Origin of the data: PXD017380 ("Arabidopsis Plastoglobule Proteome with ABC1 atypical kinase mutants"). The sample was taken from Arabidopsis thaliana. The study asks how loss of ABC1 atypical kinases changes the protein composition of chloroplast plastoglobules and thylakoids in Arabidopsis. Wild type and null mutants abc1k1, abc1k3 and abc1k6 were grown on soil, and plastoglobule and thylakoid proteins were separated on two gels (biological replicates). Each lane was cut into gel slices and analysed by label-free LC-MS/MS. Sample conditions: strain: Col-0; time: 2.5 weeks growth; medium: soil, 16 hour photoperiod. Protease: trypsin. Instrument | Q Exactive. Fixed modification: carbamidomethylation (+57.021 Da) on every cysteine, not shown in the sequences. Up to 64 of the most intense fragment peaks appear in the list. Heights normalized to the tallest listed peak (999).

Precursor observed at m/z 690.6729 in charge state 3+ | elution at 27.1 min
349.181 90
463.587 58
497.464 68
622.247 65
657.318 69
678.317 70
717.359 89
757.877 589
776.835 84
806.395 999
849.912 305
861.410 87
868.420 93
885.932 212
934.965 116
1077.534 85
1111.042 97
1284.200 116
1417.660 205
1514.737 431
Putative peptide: SNVASPPPKDGDGIESAVDSK [0.90]
Precursor mass error: +2.7 ppm
Bonds covered: 6 of 20
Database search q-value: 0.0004
From protein: WPP domain-containing protein 1 (WPP1, Q9FMH6)
Location: 129-149
Organism: Arabidopsis thaliana
Precursor neutral mass: 2068.997 Da
Residues the ladder does not order: S1-N2, V3-A4, P8-V18, D19-K21
Fragment assignments:
y16++: 806.395
y15++: 757.877
y15: 1514.737
y17++: 849.912
y14: 1417.660
y19++: 934.965
b18++: 861.410